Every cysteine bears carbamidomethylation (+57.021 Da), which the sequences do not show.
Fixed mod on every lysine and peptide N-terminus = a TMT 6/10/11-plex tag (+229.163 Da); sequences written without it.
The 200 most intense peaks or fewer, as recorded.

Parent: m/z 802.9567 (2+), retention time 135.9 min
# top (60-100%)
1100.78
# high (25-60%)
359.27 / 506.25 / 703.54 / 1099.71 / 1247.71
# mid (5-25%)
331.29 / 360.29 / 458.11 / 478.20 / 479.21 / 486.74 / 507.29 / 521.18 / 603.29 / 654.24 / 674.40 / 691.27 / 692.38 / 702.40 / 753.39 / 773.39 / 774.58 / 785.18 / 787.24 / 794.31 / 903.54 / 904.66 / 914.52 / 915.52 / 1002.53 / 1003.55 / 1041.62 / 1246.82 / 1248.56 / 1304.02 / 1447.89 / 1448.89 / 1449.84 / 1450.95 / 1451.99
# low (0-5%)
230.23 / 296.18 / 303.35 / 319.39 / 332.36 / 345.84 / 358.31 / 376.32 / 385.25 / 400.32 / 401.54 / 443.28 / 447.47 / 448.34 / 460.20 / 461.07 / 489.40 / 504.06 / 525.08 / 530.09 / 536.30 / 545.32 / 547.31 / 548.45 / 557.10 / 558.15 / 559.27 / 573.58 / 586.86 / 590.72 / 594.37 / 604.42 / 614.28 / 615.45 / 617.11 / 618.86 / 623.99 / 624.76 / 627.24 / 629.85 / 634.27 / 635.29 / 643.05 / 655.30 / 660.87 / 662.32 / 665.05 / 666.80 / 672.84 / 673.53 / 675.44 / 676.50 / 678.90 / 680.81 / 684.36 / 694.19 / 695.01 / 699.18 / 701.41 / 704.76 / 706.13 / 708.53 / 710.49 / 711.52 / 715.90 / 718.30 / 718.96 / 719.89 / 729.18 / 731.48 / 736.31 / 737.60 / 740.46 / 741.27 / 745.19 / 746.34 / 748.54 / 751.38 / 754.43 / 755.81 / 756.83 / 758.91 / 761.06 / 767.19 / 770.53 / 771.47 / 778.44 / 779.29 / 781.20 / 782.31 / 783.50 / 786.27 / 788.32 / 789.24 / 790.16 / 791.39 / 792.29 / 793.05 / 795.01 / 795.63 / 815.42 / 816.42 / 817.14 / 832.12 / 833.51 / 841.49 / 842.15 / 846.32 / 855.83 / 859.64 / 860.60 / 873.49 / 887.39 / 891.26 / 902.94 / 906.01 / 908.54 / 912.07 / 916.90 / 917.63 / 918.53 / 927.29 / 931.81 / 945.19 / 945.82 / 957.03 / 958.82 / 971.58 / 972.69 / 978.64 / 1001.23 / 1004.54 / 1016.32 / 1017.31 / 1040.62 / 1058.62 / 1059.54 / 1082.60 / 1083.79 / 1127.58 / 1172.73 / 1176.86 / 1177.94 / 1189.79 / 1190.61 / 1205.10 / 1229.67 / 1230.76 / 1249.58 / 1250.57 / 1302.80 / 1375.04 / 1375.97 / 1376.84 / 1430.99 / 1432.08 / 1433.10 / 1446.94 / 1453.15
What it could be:
  EFPVVIGSMIAGR (99%)
Modifications: only the fixed ones
Formula: C70[13C]4H122N17[15N]O19S
Calculated monoisotopic mass: 1603.8959 Da
Error: +1.8 ppm
Bonds covered: 7 of 12
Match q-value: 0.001
Taxon: Paratrimastix pyriformis
Measured neutral mass: 1603.899 Da
Order not fixed by the main ion series: V5-I6, G7-S8, M9-I10, A11-R13
Ion assignments: 331.29 (a1), 359.27 (b1), 360.29 (b1+i), 478.20 (a2), 506.25 (b2), 507.29 (b2+i), 547.31 (y5), 603.29 (b3), 691.27 (y7), 702.40 (b4), 773.39 (a5), 903.54 (y9), 904.66 (y9+i), 914.52 (b6), 1002.53 (y10), 1040.62 (b8-H2O), 1099.71 (y11), 1229.67 (y12-NH3), 1246.82 (y12), 1302.80 (b10)

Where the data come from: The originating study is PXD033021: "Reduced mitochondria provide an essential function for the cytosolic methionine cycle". The sample was prepared from Paratrimastix pyriformis. Experimental condition: material: cells; tmt channels: differential centrifugation subcellular fractions (LOPIT). The protease here was trypsin. The instrument in this experiment was Orbitrap Fusion; ions were fragmented by CID. Fragment m/z values are accurate only to about 0.5.